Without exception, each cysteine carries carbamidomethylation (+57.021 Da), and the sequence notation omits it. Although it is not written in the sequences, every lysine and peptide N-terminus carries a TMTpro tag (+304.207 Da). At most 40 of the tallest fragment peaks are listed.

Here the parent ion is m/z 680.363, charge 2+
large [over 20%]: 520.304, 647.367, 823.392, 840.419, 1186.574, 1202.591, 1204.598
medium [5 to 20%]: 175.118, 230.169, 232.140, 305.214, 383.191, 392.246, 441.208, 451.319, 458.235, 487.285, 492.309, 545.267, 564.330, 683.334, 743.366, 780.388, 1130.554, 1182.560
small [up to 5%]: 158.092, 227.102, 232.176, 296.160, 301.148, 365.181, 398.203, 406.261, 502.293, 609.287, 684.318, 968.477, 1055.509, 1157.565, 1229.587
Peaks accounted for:
- y8, 840.419
- b2, 520.304
- y8-NH3, 823.392
- y2, 232.140
- b1, 392.246
- intact tag, 305.214
- y1, 175.118
- a2, 492.309
- y4, 458.235
- int(PPTS), 383.191
- y4-NH3, 441.208
- y5, 545.267
- y7, 743.366
- b2-H2O, 502.293
- y1-NH3, 158.092
- int(PPT), 296.160
- y9, 968.477
- int(PPTSPE), 609.287
Ranking: {"SQPPTSPEGR": "very high, 99%"}
Modifications: only the fixed ones
Formula: C51[13C]7H95N15[15N]2O20
Monoisotopic mass: 1358.7115 Da
Backbone bonds with an ion: 7 of 9
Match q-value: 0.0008
Source protein: Utrophin (Utrn, E9Q6R7)
Position in protein: 1400-1409
Observed mass: 1358.711 Da
Order not fixed by the main ion series: P4-T5, P7-E8

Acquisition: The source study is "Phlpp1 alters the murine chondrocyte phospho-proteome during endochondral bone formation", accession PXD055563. Material from Mus musculus was analysed. Sample details: material: chondrocytes; extract: total protein (unenriched); fraction: 03. Protein cleavage by trypsin. The experiment used Orbitrap Fusion Lumos as its mass spectrometer.